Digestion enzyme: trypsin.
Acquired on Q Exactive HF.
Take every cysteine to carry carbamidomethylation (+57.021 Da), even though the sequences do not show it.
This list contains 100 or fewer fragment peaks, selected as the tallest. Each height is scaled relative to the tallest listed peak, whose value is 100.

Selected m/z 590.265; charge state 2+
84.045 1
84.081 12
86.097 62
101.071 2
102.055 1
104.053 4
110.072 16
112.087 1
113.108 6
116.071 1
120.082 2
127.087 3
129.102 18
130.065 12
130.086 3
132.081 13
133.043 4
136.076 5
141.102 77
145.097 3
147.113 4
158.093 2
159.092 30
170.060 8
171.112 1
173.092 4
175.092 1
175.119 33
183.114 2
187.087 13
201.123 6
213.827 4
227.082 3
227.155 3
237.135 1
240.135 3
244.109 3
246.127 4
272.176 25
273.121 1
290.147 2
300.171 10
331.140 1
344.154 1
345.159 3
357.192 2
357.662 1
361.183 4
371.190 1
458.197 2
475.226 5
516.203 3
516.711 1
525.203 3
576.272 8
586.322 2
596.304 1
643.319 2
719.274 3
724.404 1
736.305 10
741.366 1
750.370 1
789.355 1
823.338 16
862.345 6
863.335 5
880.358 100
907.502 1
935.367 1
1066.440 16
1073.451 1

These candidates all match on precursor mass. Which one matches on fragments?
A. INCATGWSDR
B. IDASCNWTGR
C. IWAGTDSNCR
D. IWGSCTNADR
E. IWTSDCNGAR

(D)

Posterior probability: 99%
Annotation: 175.119: y1+; 290.147: y2+; 361.183: y3+; 475.226: y4+; 576.272: y5+; 736.305: y6+; 823.338: y7+; 880.358: y8+; 1066.440: y9+; 300.171: b2+; 357.192: b3+; 158.093: y1-NH3+; 273.121: y2-NH3+; 344.154: y3-NH3+; 458.197: y4-NH3+; 719.274: y6-NH3+; 862.345: y8-H2O+; 863.335: y8-NH3+; 525.203: y9-NH3++; 272.176: a2+; 244.109: internal WG; 331.140: internal WGS; 86.097: Imm-L/I; 112.087: Imm-R-NH3; 133.043: Imm-C(cam); 159.092: Imm-W